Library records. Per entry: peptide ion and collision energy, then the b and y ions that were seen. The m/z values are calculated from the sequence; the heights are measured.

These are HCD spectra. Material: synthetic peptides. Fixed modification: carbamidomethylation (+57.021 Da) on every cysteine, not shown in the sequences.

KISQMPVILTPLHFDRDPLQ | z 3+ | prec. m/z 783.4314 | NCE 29
147.0764 0.89 (y1)
242.1863 0.07 (b2)
260.1605 0.15 (y2)
329.2183 0.04 (b3)
343.1887 0.07 (b6^2+)
357.2133 0.07 (y3)
449.2650 0.04 (b8^2+)
457.2769 0.07 (b4)
514.2514 0.22 (y8^2+)
556.3308 0.07 (b10^2+)
619.3198 0.41 (y10^2+)
628.3413 0.07 (y5)
669.8437 0.11 (y11^2+)
726.3857 0.07 (y12^2+)
743.3682 0.07 (y6)
782.9277 1.00 (y13^2+)
784.4386 0.15 (b7)
880.9883 0.59 (y15^2+)
890.4366 0.26 (y7)
897.5226 0.11 (b8)
946.5085 0.11 (y16^2+)
996.5404 0.07 (b17^2+)
1010.6067 0.11 (b9)
1027.4956 0.15 (y8)
1054.0538 0.26 (y18^2+)
1101.6088 0.15 (b19^2+)
1111.6544 0.11 (b10)
1237.6324 0.26 (y10)
1338.6801 0.07 (y11)

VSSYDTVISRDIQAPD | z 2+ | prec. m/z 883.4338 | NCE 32
187.1077 0.05 (b2)
231.0975 1.00 (y2)
274.1397 0.02 (b3)
302.1347 0.19 (y3)
552.2300 0.03 (b5)
612.2988 0.03 (b11^2+)
653.2777 0.03 (b6)
752.3461 0.02 (b7)
768.3887 0.02 (b14^2+)
814.4053 0.04 (y7)
901.4374 0.16 (y8)
1014.5214 0.25 (y9)
1108.5634 0.02 (b10)
1113.5898 0.10 (y10)
1214.6376 0.11 (y11)
1223.5902 0.10 (b11)
1329.6644 0.10 (y12)
1336.6743 0.07 (b12)
1464.7329 0.20 (b13)
1492.7278 0.03 (y13)
1535.7700 0.31 (b14)
1579.7599 0.02 (y14)

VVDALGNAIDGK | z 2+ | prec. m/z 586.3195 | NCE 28
199.1441 0.34 (b2)
204.1343 0.07 (y2)
314.1711 0.26 (b3)
319.1612 0.13 (y3)
385.2082 0.19 (b4)
394.2191 0.01 (y8^2+)
432.2453 0.07 (y4)
498.2922 0.04 (b5)
503.2824 0.05 (y5)
536.7853 0.02 (y11^2+)
617.3253 0.07 (y6)
674.3468 0.72 (y7)
740.3937 0.02 (b8)
787.4308 0.31 (y8)
858.4680 0.21 (y9)
973.4949 1.00 (y10)
1072.5634 0.08 (y11)